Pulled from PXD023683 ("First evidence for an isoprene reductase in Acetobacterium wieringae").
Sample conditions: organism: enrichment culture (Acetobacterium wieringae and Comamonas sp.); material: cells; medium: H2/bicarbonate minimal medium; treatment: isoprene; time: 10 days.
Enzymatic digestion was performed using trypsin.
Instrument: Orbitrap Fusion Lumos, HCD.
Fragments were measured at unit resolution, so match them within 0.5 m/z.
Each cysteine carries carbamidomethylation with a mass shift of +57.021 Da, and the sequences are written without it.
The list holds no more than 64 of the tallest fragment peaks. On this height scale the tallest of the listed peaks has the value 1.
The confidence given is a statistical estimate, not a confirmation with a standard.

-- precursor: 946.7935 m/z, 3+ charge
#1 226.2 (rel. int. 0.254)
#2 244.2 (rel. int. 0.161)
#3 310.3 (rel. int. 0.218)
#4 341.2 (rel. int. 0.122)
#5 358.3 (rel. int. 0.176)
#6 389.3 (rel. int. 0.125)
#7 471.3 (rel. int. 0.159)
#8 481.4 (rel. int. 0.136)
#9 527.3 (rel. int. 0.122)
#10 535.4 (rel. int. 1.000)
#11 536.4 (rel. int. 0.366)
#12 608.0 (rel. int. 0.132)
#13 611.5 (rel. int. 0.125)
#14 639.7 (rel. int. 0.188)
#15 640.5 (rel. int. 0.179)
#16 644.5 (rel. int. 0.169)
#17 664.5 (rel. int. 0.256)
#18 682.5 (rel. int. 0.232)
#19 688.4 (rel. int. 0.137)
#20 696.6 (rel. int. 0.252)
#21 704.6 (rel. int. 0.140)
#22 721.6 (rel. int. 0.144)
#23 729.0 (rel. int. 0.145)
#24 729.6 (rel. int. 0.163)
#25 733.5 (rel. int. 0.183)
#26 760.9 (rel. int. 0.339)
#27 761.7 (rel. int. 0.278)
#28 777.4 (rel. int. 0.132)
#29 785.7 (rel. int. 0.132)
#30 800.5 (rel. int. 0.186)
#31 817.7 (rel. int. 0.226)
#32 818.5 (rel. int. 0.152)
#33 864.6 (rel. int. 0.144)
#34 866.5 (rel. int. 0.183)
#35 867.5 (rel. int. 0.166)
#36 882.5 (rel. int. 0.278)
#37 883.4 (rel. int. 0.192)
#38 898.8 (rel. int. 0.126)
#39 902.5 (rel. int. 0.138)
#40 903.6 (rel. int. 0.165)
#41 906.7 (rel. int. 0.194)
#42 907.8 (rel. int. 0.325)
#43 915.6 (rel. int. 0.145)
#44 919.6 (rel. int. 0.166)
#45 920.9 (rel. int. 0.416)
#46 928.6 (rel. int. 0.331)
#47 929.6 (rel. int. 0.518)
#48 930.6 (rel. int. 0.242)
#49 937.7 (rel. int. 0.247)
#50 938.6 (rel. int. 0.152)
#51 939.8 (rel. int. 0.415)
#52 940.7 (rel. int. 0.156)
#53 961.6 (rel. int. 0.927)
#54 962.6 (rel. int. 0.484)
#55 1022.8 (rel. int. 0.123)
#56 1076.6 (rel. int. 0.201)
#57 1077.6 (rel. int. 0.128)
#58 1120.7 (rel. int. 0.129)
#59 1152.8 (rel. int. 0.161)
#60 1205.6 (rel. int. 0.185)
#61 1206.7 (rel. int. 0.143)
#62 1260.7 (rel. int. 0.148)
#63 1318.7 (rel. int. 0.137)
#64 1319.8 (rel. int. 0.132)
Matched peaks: 226.2 b2-18, 244.2 b2, 310.3 y2, 341.2 b3-17, 358.3 b3, 389.3 y6^2+, 471.3 b4, 481.4 y8^2+, 535.4 y4, 536.4 y4 M+1, 611.5 b10^2+, 664.5 y5, 696.6 b12^2+, 721.6 b6, 760.9 b13^2+, 777.4 y6, 817.7 b14^2+, 864.6 y7, 939.8 b16^2+, 961.6 y8, 962.6 y8 M+1, 1076.6 y9, 1077.6 y9 M+1, 1152.8 b20^2+, 1205.6 y10, 1206.7 y10 M+1, 1260.7 b11-18, 1318.7 y11, 1319.8 y11 M+1
Candidates, best first:
* DKNILHM[Oxidation]SHEGLELEDPSLEPQYK	confident
Mods: oxidation on M7
Formula: C123H192N32O43S
Precursor error: +1.6 ppm
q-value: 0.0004
Order not shown by the fragments: D1-K2, L5-H6, M7-E10, G11-L12, P21-Q22, Y23-K24